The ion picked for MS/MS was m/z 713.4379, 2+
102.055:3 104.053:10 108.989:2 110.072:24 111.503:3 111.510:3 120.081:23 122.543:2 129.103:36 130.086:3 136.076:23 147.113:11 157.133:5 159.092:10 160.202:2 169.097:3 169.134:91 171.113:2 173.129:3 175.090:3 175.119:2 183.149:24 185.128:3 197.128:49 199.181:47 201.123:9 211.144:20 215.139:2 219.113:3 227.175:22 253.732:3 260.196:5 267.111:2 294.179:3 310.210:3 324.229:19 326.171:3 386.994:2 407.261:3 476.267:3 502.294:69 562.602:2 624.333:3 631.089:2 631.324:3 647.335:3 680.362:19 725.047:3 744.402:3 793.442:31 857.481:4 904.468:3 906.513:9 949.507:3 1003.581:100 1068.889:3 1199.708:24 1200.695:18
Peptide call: LLPVPIIGFSELK
Match confidence: 99%
Modified residues: none; Molecular formula: C70H116N14O17; Error: -2.1 ppm; Share of listed intensity explained: 77%; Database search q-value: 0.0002; Order taken from the database: P5-I6, G8-F9, S10-E11
Assignments:
102.055 3 imm E
104.053 10 n/a
108.989 2 n/a
110.072 24 n/a
111.503 3 n/a
111.510 3 n/a
120.081 23 imm F
122.543 2 n/a
129.103 36 y1-H2O+
130.086 3 y1-NH3+
136.076 23 n/a
147.113 11 y1+
157.133 5 n/a
159.092 10 n/a
160.202 2 n/a
169.097 3 n/a
169.134 91 internal-PV-CO
171.113 2 internal-IG
173.129 3 n/a
175.090 3 n/a
175.119 2 n/a
183.149 24 internal-LP-CO
185.128 3 n/a
197.128 49 internal-PV
199.181 47 a2+
201.123 9 n/a
211.144 20 internal-LP
215.139 2 n/a
219.113 3 n/a
227.175 22 b2+
253.732 3 n/a
260.196 5 y2+
267.111 2 n/a
294.179 3 internal-PVP
310.210 3 internal-LPV
324.229 19 b3+
326.171 3 n/a
386.994 2 n/a
407.261 3 internal-LPVP
476.267 3 y4+
502.294 69 y9++
562.602 2 n/a
624.333 3 n/a
631.089 2 n/a
631.324 3 n/a
647.335 3 n/a
680.362 19 y6+
725.047 3 n/a
744.402 3 n/a
793.442 31 y7+
857.481 4 n/a
904.468 3 n/a
906.513 9 n/a
949.507 3 n/a
1003.581 100 y9+
1068.889 3 n/a
1199.708 24 y11+
1200.695 18 n/a

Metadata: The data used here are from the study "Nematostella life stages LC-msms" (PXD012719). The sample derives from Nematostella vectensis. Proteolysis: trypsin. Precursors were fragmented using HCD; instrument: Q Exactive.